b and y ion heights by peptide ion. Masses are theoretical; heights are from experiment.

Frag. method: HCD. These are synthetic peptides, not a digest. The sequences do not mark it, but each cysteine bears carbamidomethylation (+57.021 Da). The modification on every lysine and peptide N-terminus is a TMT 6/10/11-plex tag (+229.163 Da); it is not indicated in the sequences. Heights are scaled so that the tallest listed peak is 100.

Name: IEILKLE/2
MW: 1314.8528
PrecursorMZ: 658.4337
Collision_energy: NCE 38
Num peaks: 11
261.145 3 y2+
343.254 86 b1+
472.297 100 b2+
528.365 80 b5++
584.907 44 b6++
585.381 71 b3+
618.402 46 y3+
698.465 54 b4+
731.486 42 y4+
844.570 34 y5+
973.613 47 y6+

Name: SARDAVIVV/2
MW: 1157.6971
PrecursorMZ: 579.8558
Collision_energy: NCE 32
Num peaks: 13
118.086 3 y1+
217.155 18 y2+
317.202 1 b1+
330.187 20 b4++
330.239 1 y3+
365.706 5 b5++
415.240 22 b6++
471.782 73 b7++
521.316 100 b8++
659.367 2 b4+
829.473 7 b6+
942.557 12 b7+
1041.625 2 b8+

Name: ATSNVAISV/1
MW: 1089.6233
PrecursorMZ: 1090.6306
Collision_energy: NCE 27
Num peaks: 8
301.207 8 b1+
402.255 9 b2+
489.287 7 b3+
603.330 24 b4+
702.398 58 b5+
773.435 81 b6+
886.520 100 b7+
973.552 29 b8+

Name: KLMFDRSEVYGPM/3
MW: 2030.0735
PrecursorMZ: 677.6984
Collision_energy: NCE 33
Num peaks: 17
150.058 4 y1+
247.111 100 y2+
294.218 14 b1++
304.133 35 y3+
350.760 11 b2++
416.280 10 b3++
467.196 3 y4+
547.328 16 b5++
587.428 5 b1+
625.378 5 b6++
733.416 44 b8++
782.950 33 b9++
864.481 35 b10++
892.992 71 b11++
1093.648 3 b5+
1200.535 6 y10+
1444.660 2 y12+

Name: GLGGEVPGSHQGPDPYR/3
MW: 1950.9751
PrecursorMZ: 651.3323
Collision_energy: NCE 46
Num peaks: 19
175.119 45 y1+
287.192 16 b1+
338.182 4 y2+
400.276 13 b2+
435.235 100 y3+
457.297 16 b3+
514.319 35 b4+
550.262 1 y4+
643.361 89 b5+
647.315 2 y5+
704.336 8 y6+
742.430 22 b6+
832.395 4 y7+
833.403 2 y16++
839.482 1 b7+
896.504 4 b8+
969.454 1 y8+
983.536 3 b9+
1210.560 2 y11+

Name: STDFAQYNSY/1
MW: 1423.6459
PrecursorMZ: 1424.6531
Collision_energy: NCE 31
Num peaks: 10
269.113 1 y2+
317.202 9 b1+
418.250 8 b2+
533.277 100 b3+
680.345 54 b4+
751.382 69 b5+
879.441 97 b6+
1042.504 35 b7+
1156.547 29 b8+
1243.579 12 b9+